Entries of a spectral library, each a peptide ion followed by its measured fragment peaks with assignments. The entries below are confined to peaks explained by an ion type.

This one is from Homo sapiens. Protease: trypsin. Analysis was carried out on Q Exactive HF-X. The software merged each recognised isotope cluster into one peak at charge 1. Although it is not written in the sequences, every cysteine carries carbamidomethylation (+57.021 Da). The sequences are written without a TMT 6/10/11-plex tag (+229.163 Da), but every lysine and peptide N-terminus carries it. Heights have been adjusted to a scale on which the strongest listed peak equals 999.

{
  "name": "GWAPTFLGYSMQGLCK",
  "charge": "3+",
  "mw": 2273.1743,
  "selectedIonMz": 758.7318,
  "mz": [101.071, 104.053, 120.081, 133.043, 136.076, 143.118, 159.092, 171.113, 181.097, 186.087, 191.085, 193.097, 199.108, 219.080, 221.092, 223.108, 230.170, 233.092, 233.165, 251.102, 260.107, 261.160, 287.191, 290.114, 299.170, 308.124, 317.128, 318.181, 347.138, 376.276, 445.276, 473.271, 516.315, 536.306, 544.308, 641.361, 649.391, 706.412, 714.415, 724.398, 742.409, 817.446, 834.471, 861.483, 871.466, 889.478, 965.511, 974.568, 1002.562, 1041.571, 1052.544, 1059.584, 1194.650, 1222.647, 1272.628, 1291.667, 1309.678],
  "ab": [85, 134, 824, 51, 736, 31, 35, 51, 69, 82, 112, 74, 37, 74, 58, 34, 655, 39, 68, 49, 79, 72, 97, 121, 55, 117, 53, 62, 27, 718, 110, 359, 123, 999, 931, 69, 249, 925, 68, 521, 643, 236, 253, 284, 370, 847, 146, 54, 341, 28, 133, 605, 55, 71, 62, 87, 61],
  "assignment": ["Q immonium", "M immonium", "F immonium", "C(cam) immonium", "Y immonium", "LG-CO internal", "W immonium", "LG internal", "PT-H2O internal", "QG internal", "SM-CO internal", "GY-CO internal", "PT internal", "SM internal", "GY internal", "YS-CO internal", "tag ion", "YS-H2O internal", "FL-CO internal", "YS internal", "MQ internal", "FL internal", "b1", "GYS-H2O internal", "QGL internal", "GYS internal", "MQG internal", "FLG internal", "SMQ internal", "y1", "a2", "b2", "a3", "y2", "b3", "b4", "y3", "y4", "a5", "b5-H2O", "b5", "y5-NH3", "y5", "a6", "b6-H2O", "b6", "y6", "a7", "b7", "b8-H2O", "y7", "b8", "a9", "b9", "y9", "b10-H2O", "b10"]
}
Probability correct: 99%